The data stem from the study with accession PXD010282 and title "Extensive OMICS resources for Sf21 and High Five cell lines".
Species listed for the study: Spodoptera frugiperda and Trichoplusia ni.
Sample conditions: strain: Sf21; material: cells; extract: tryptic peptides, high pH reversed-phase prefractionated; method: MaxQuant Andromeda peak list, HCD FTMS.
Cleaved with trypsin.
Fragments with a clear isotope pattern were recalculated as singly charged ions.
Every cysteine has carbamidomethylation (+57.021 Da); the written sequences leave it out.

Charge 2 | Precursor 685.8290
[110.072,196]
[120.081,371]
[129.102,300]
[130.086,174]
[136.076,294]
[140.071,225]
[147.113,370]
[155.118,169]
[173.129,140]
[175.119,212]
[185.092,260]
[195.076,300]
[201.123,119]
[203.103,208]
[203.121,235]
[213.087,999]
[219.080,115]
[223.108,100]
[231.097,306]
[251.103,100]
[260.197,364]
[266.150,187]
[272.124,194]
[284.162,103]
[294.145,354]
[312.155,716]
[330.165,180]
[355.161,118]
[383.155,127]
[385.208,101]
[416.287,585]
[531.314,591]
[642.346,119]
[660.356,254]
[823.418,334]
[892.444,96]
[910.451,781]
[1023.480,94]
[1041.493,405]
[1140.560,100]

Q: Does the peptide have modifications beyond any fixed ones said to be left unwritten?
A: Yes: deamidation on N8.

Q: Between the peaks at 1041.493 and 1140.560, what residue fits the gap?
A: The observed gap, 99.067, agrees with the residue mass of valine (V), 99.068.

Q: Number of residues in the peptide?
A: 12 amino acid residues.

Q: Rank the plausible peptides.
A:
- ETVMSYEN[Deamidated]GVLK | very high, 99%

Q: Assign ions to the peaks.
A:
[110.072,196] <unknown>
[120.081,371] <unknown>
[129.102,300] <y1-H2O>
[130.086,174] <y1-NH3>
[136.076,294] <immonium Y>
[140.071,225] <unknown>
[147.113,370] <y1>
[155.118,169] <unknown>
[173.129,140] <internal-TV-CO>
[175.119,212] <unknown>
[185.092,260] <unknown>
[195.076,300] <unknown>
[201.123,119] <internal-TV>
[203.103,208] <a2>
[203.121,235] <unknown>
[213.087,999] <b2-H2O>
[219.080,115] <internal-MS>
[223.108,100] <internal-SY-CO>
[231.097,306] <b2>
[251.103,100] <internal-SY>
[260.197,364] <y2>
[266.150,187] <unknown>
[272.124,194] <internal-N[Deamidated]GV>
[284.162,103] <unknown>
[294.145,354] <unknown>
[312.155,716] <b3-H2O>
[330.165,180] <b3>
[355.161,118] <unknown>
[383.155,127] <unknown>
[385.208,101] <internal-N[Deamidated]GVL>
[416.287,585] <y4>
[531.314,591] <y5>
[642.346,119] <y6-H2O>
[660.356,254] <y6>
[823.418,334] <y7>
[892.444,96] <y8-H2O>
[910.451,781] <y8>
[1023.480,94] <y9-H2O>
[1041.493,405] <y9>
[1140.560,100] <y10>

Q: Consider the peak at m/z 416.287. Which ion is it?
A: Assignment for m/z 416.287: y4, i.e. the last 4 residues (GVLK), charge 1+.

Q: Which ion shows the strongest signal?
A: The signal at m/z 213.087 corresponds to b2-H2O, namely the first 2 residues (ET), charge 1+ after loss of water.

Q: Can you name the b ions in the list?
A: b2 and b3.